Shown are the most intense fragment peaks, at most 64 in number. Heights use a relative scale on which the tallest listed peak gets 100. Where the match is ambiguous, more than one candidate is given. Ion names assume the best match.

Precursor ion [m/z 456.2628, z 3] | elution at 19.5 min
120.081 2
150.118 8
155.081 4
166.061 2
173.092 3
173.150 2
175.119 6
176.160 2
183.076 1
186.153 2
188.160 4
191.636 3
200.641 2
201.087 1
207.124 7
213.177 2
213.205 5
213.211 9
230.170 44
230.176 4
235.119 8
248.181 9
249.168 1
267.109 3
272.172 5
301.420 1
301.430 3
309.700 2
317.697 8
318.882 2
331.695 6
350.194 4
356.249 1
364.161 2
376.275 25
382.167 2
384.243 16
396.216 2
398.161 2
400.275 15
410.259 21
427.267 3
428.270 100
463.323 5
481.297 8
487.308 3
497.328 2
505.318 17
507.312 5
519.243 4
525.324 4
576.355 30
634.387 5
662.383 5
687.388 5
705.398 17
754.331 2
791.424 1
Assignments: b2+ (428.270); cleaved tag (230.170); y3+ (576.355); y1+ (376.275); b2-H2O+ (410.259); y2+ (505.318); y4+ (705.398); a2+ (400.275); int. PH (235.119); int. PH-CO (207.124); b4++ (331.695); b3-H2O+ (507.312); b4+ (662.383); y4-H2O+ (687.388); a4+ (634.387); b3+ (525.324); int. EA-CO (173.092); y2-H2O+ (487.308); int. HE (267.109); int. PHE (364.161); a3+ (497.328); b5++ (396.216); int. EA-H2O (183.076); int. EA (201.087); b5+ (791.424)
Possible identities:
#1 (+229.16)-PTPHEAEK(+229.16): near certain, 99%
PTMs: a TMT 6/10/11-plex tag on the N-terminus and a TMT 6/10/11-plex tag on K8
Chemical formula: C55[13C]8H101N13[15N]2O18
Precursor error: +0.6 ppm
Backbone bonds with an ion: 6 of 7
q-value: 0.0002
Protein's organism: Mus musculus

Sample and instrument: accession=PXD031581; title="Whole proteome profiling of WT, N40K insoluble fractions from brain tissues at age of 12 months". The sample derives from Mus musculus. Recorded for this sample: run type: fraction series; material: hippocampus; time: 12 months of age; extract: RIPA-insoluble fraction (8 M urea, 2% SDS); tmt mix: wild type and N40K transgenic; fraction: 30. Protease: trypsin. The mass spectrometer used was Q Exactive HF, with HCD as the fragmentation method.